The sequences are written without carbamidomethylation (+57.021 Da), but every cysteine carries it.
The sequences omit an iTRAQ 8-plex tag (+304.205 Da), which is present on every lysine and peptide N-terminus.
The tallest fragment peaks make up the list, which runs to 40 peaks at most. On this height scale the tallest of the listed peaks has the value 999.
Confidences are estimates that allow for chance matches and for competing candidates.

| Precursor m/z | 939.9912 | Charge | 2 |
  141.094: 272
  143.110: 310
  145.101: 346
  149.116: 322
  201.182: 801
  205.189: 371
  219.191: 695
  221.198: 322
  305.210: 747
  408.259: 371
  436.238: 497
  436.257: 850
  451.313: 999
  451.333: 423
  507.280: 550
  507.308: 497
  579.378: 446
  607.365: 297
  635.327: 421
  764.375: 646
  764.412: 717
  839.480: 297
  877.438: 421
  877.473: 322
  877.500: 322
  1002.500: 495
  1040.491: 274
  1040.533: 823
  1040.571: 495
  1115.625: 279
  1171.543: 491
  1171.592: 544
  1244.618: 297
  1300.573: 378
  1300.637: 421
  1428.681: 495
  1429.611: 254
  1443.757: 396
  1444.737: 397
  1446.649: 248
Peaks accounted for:
305.210: cleaved tag
408.259: a1
436.257: b1
451.313: y1
507.280: b2
579.378: y2
607.365: a3
877.473: b5
1040.533: b6
1115.625: y6
1171.592: b7
1300.637: b8
1428.681: b9
1443.757: y9
Candidate sequences:
* MAQELYMEQK [firm, 99%]
Theoretical neutral mass: 1877.9841 Da
Precursor error: -8.6 ppm
Share of listed intensity explained: 41%
Backbone bonds with an ion: 8 of 9
Protein: Eukaryotic translation initiation factor 3 subunit B (EIF3B, A0ABI7W587)
Protein's organism: Felis catus

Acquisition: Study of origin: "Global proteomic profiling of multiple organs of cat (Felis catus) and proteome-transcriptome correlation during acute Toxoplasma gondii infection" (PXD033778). Sample source (organism): Felis catus. Sample details: time: 7 days post-infection. Protease: trypsin. Instrument for these spectra: TripleTOF 5600.